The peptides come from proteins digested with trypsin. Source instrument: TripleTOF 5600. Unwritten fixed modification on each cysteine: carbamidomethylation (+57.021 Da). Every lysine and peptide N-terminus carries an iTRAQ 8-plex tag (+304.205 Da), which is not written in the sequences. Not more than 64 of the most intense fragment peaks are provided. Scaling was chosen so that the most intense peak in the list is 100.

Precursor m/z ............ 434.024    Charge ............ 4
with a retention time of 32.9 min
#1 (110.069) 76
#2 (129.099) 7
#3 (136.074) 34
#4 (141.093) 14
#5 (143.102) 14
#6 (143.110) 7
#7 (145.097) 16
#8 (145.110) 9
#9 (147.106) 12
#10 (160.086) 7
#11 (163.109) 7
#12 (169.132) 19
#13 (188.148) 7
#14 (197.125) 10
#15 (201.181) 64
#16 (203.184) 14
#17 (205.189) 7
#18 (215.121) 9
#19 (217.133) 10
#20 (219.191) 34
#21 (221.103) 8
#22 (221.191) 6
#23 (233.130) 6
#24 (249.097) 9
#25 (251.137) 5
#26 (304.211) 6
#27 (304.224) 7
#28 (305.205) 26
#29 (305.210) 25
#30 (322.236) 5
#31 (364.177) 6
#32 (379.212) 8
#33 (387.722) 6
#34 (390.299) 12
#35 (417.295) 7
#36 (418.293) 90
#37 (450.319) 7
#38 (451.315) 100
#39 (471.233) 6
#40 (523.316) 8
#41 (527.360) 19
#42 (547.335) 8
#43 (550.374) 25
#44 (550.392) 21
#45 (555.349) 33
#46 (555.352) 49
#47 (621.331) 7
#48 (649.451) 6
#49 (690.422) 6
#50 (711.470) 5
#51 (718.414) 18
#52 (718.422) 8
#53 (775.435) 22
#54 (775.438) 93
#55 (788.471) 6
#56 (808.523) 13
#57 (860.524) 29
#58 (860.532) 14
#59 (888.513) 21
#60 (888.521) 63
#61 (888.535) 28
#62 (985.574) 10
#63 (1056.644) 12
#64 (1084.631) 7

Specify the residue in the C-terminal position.
Lysine (K)

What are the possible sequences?
LHYGLPVVVK
Match confidence: secure

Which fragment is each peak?
mz,ion
110.069,immonium H
136.074,immonium Y
305.210,cleaved tag
379.212,b(4)-H2O²⁺
390.299,a(1)
418.293,b(1)
451.315,y(1)
471.233,internal HYGL
527.360,a(2)
555.352,b(2)
649.451,y(3)
690.422,a(3)
718.422,b(3)
775.438,b(4)
860.524,a(5)
888.521,b(5)
985.574,b(6)
1056.644,a(7)
1084.631,b(7)

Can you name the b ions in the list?
b1, b2, b3, b4, b5, b6 and b7.

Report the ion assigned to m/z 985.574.
m/z 985.574 is due to b(6), that is, the first 6 residues (LHYGLP), charge 1+.

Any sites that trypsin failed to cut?
No missed sites.

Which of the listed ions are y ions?
y1 and y3.